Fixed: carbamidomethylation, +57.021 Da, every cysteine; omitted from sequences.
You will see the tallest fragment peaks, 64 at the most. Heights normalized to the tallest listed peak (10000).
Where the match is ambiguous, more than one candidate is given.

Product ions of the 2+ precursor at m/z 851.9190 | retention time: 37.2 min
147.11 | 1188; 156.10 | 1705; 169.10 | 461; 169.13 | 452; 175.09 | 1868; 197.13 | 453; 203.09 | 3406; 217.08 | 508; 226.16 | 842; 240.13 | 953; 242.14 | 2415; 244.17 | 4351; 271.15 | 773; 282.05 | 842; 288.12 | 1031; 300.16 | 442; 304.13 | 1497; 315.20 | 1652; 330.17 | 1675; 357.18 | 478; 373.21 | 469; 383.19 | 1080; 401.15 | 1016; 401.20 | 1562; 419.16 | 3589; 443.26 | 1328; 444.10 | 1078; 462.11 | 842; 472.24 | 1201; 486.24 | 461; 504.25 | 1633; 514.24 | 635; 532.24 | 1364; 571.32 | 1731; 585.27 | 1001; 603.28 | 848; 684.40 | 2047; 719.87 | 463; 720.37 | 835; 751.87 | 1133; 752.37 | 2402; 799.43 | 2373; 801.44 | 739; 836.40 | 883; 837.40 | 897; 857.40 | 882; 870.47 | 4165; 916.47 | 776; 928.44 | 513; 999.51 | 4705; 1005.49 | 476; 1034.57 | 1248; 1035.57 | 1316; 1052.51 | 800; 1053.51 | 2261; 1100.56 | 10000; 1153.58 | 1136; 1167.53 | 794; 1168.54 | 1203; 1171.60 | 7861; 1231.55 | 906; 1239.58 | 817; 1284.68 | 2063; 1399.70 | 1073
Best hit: MATDLATEADIQQAPK 0.99
Mods: none
Formula: C71H119N19O27S
Share of listed intensity explained: 68%
Backbone bonds with an ion: 14 of 15
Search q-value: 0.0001
Taxon: Synechocystis sp.
Observed mass: 1701.823 Da
Residues the ladder does not order: M1-A2
Identified fragments: 1100.56 -> y10, 1171.60 -> y11, 999.51 -> y9, 244.17 -> y2, 870.47 -> y8, 419.16 -> b4, 203.09 -> b2, 799.43 -> y7, 1284.68 -> y12, 684.40 -> y6, 175.09 -> a2, 571.32 -> y5, 330.17 -> int(TDL), 315.20 -> y3, 504.25 -> a5, 401.20 -> int(ATDL), 304.13 -> b3, 532.24 -> b5, 443.26 -> y4, 147.11 -> y1, 1153.58 -> y11-H2O, 1399.70 -> y13, 288.12 -> int(ATD), 401.15 -> b4-H2O, 585.27 -> b6-H2O, 603.28 -> b6, 226.16 -> y2-H2O, 514.24 -> b5-H2O, 217.08 -> int(TD), 357.18 -> int(DIQ), 169.10 -> int(AP), 300.16 -> int(DLA)

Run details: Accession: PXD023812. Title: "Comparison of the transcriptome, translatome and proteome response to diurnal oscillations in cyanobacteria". The sample was taken from Synechocystis sp. PCC 6803 substr. GT-I. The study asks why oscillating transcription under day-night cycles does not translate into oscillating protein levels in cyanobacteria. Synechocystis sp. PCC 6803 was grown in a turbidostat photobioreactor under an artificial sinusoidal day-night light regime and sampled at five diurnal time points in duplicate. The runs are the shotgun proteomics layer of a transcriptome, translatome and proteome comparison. The sample: strain: PCC 6803 substrain GT-I; material: cells; medium: BG-11; setting: turbidostat photobioreactor, artificial day-night light regime, 7% CO2. Proteins were digested with trypsin. Mass spectrometer: Q Exactive HF. Fragmentation method: HCD.